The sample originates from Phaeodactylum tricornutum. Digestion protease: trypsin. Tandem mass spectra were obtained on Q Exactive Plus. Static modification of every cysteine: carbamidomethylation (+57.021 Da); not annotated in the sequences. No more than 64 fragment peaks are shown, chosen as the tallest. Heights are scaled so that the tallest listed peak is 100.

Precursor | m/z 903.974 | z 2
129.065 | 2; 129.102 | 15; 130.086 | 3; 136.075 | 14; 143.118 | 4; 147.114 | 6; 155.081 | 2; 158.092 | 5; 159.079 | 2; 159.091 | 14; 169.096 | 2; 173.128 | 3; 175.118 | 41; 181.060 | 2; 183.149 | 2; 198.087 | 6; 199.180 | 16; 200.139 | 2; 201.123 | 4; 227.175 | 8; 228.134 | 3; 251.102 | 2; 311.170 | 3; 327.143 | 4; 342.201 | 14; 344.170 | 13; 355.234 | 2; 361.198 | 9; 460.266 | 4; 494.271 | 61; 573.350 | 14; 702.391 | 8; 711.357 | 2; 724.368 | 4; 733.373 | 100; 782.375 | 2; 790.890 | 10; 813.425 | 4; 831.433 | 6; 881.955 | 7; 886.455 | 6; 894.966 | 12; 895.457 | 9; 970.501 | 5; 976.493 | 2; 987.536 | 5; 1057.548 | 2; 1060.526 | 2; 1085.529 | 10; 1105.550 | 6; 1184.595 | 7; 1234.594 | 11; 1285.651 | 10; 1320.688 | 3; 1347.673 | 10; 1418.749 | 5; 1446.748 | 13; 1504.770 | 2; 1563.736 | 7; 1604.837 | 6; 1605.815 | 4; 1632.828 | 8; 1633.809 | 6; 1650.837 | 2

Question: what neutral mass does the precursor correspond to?
1805.933 Da; that is (m/z − 1.00728) times 2.

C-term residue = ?
R, arginine.

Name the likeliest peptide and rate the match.
- LLDYTVDREELVWR, 99%

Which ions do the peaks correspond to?
175.12 y(1)
361.20 y(2)
460.27 y(3)
573.35 y(4)
702.39 y(5)
831.43 y(6)
987.54 y(7)
494.27 y(7)++
733.37 y(11)++
790.89 y(12)++
227.18 b(2)
342.20 b(3)
1105.55 b(9)
1234.59 b(10)
1347.67 b(11)
1446.75 b(12)
1632.83 b(13)
158.09 y(1)-NH3
344.17 y(2)-NH3
813.43 y(6)-H2O
970.50 y(7)-NH3
1085.53 y(8)-NH3
1184.60 y(9)-NH3
1285.65 y(10)-NH3
724.37 y(11)-H2O++
1563.74 y(12)-NH3
782.38 y(12)-NH3++
199.18 a(2)
1418.75 a(12)
1604.84 a(13)
894.97 p-H2O++
895.46 p-NH3++
173.13 int TV-CO
201.12 int TV
136.08 imm. Y
159.09 imm. W

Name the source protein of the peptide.
Enoyl reductase (ER) domain-containing protein (PHATRDRAFT_18893, B7FTU0), residues 304 to 317.

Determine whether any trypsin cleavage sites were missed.
1, on the C-terminal side of R8.

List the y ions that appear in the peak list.
y1, y2, y3, y4, y5, y6, y7, y11 and y12.

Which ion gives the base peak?
mz=733.373; ion=y(11)++; description=the last 11 residues (YTVDREELVWR), charge 2+